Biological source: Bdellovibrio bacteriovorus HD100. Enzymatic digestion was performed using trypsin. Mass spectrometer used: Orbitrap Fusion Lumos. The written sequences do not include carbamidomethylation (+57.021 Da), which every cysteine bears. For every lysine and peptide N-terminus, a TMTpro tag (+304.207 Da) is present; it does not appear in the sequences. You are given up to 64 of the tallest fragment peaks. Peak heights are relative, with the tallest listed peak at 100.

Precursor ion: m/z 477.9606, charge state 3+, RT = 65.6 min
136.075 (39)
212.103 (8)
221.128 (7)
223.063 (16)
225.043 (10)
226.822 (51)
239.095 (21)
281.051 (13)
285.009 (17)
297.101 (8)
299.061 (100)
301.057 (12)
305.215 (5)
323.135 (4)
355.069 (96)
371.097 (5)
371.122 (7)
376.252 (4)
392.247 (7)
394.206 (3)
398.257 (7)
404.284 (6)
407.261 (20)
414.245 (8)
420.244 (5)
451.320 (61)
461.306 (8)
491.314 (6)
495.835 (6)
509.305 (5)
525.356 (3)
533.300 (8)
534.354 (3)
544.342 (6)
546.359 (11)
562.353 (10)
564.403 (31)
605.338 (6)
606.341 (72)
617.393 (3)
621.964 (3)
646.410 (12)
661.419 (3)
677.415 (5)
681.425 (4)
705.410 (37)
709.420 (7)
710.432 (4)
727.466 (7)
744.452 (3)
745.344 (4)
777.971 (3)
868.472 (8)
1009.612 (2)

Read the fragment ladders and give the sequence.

The 3+ precursor at m/z 477.9606 corresponds to a neutral mass of 1430.860 Da.

Start at 19.018 (water plus a proton) and follow the y series from the C-terminus:
y1 451.320: +432.302 = K(+304.21)
y2 564.403: +113.083 = L/I
y3 727.466: +163.063 = Y
Delta (MH+ - last y): 704.40 = a stretch of undetermined residues

The b series is read from the N-terminus and starts from a proton (1.007):
b1 392.247: +391.240 = S with the terminal +304.21
b2 491.314: +99.067 = V
b3 606.341: +115.027 = D
b4 705.410: +99.069 = V
b5 868.472: +163.062 = Y
From the last b ion to the whole peptide (MH+, less water): 545.38 = a gap that may be K(+304.21) + L/I (this step gives no order)

Peptide match SVDVYLK; calc. mass 1430.863 Da. Note that the steps do not separate L from I.

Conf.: confident, 99%
Ions assigned: immonium Y at 136.075, tag ion at 305.215, b1 at 392.247, y1 at 451.320, b2 at 491.314, y2 at 564.403, b3 at 606.341, a4 at 677.415, b4 at 705.410, y3 at 727.466, b5 at 868.472